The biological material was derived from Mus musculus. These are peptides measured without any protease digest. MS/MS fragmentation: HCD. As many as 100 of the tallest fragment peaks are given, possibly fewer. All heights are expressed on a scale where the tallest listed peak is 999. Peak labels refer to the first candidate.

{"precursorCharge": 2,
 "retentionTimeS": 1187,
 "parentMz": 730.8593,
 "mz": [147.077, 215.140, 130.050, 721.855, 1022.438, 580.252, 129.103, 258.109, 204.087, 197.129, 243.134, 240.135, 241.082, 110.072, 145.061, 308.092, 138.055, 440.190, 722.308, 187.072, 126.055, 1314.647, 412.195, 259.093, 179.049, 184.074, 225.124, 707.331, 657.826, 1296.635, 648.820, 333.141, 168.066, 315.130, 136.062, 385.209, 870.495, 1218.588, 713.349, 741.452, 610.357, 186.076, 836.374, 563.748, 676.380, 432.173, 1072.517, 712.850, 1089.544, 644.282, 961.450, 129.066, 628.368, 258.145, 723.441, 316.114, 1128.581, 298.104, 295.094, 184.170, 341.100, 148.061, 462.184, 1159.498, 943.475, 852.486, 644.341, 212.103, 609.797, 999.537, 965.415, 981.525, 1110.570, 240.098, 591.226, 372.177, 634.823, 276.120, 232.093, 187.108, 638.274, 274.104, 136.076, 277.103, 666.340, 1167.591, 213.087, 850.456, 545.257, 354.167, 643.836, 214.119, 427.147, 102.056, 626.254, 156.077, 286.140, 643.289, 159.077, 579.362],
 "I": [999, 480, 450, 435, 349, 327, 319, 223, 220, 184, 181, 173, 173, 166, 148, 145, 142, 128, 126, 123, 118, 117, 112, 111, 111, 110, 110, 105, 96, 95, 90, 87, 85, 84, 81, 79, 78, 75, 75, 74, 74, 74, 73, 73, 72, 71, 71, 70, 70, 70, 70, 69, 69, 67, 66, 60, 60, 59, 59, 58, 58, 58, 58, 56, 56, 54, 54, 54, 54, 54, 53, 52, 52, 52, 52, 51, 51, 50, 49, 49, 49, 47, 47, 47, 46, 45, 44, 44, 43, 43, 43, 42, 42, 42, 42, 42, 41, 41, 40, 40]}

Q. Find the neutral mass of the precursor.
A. By the relation M = (m/z − 1.00728) × 2, M is 1459.704 Da.

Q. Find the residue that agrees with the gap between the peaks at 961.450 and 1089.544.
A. A residue mass of 128.095, that of lysine (K), matches the observed gap of 128.094.

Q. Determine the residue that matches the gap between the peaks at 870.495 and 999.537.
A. The difference is 129.042, which corresponds to glutamate (E), residue mass 129.043.

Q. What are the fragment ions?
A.
147.077 y_1
276.120 y_2
333.141 y_3
462.184 y_4
591.226 y_5
961.450 y_8
1089.544 y_9
1218.588 y_10
609.797 y_10(2+)
666.340 y_11(2+)
243.134 b_2
372.177 b_3
628.368 b_5
741.452 b_6
870.495 b_7
999.537 b_8
1128.581 b_9
1314.647 b_11
657.826 b_11(2+)
129.066 y_1-H2O
130.050 y_1-NH3
258.109 y_2-H2O
259.093 y_2-NH3
315.130 y_3-H2O
316.114 y_3-NH3
1072.517 y_9-NH3
225.124 b_2-H2O
354.167 b_3-H2O
610.357 b_5-H2O
723.441 b_6-H2O
852.486 b_7-H2O
981.525 b_8-H2O
1110.570 b_9-H2O
1167.591 b_10-H2O
1296.635 b_11-H2O
648.820 b_11-H2O(2+)
102.056 a_1
215.140 a_2
721.855 parent-H2O(2+)
159.077 internal EG-CO
187.072 internal EG
240.135 internal EK-H2O
258.145 internal EK

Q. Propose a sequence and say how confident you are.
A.
- EIEKKLEEEGEQ (prob. 99%)